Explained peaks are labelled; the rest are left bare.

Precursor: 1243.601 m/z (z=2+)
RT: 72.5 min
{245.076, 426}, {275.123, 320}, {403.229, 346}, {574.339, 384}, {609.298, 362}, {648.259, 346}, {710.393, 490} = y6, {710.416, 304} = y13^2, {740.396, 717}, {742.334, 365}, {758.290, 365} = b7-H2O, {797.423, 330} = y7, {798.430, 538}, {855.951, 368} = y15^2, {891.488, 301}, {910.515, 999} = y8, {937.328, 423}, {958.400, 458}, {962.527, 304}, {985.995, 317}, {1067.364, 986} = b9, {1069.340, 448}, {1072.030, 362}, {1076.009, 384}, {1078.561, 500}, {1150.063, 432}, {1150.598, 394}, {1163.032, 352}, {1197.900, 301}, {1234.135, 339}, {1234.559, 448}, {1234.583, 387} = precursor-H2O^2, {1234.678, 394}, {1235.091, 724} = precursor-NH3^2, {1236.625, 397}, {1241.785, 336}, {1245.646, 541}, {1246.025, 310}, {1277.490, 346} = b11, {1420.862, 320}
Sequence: ATDETEEC(cam)MPLTVVLSHQLNAK - 0.75
Observed mass: 2485.187 Da

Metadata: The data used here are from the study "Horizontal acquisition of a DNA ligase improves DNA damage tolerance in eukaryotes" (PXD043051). Taxonomy: Adineta vaga. Recorded for this sample: material: whole animal soluble protein extract. Peptides were produced with trypsin as the protease. The instrument used was timsTOF Pro.